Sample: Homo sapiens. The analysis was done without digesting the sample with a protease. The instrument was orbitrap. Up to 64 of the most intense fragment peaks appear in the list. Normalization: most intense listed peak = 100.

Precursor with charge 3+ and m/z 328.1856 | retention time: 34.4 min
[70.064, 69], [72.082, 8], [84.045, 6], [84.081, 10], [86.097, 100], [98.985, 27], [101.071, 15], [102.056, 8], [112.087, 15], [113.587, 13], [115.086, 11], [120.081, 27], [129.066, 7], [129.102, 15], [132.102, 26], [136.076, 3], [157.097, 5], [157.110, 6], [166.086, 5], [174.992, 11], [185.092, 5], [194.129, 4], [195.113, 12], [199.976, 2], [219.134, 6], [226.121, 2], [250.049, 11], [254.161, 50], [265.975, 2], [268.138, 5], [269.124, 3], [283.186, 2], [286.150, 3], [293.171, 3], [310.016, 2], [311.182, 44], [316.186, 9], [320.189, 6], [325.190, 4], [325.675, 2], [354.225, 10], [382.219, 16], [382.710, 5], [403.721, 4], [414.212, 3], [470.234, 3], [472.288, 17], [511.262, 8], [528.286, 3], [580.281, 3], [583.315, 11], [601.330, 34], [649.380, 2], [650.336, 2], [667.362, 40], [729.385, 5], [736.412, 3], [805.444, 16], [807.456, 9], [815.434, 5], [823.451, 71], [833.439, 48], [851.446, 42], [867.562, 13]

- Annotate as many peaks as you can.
  132.102: y1, 219.134: y2, 316.186: y3, 472.288: y4, 601.330: y5, 729.385: y7, 254.161: b2, 311.182: b3, 382.219: b4, 511.262: b5, 667.362: b6, 382.710: b7^2, 851.446: b8, 583.315: y5-H2O, 293.171: b3-H2O, 650.336: b6-NH3, 325.675: b6-NH3^2, 833.439: b8-H2O, 283.186: a3, 354.225: a4, 823.451: a8, 101.071: int(GA-CO), 129.066: int(GA), 157.097: int(PS-CO), 185.092: int(PS), 226.121: int(PGA), 268.138: int(ER-H2O), 286.150: int(ER), 414.212: int(GAER), 470.234: int(ERPS), 70.064: immonium P, 84.045: immonium E-H2O, 86.097: immonium L/I, 102.056: immonium E, 112.087: immonium R-NH3

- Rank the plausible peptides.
  RPGAERPSL
Conf.: 0.99

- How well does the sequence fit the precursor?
  Computed m/z 328.1858, giving -0.6 ppm error.

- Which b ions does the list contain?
  b2, b3, b4, b5, b6, b7 and b8.

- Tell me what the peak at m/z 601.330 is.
  The peak at m/z 601.330 comes from y5, that is, the last 5 residues (ERPSL), charge 1+.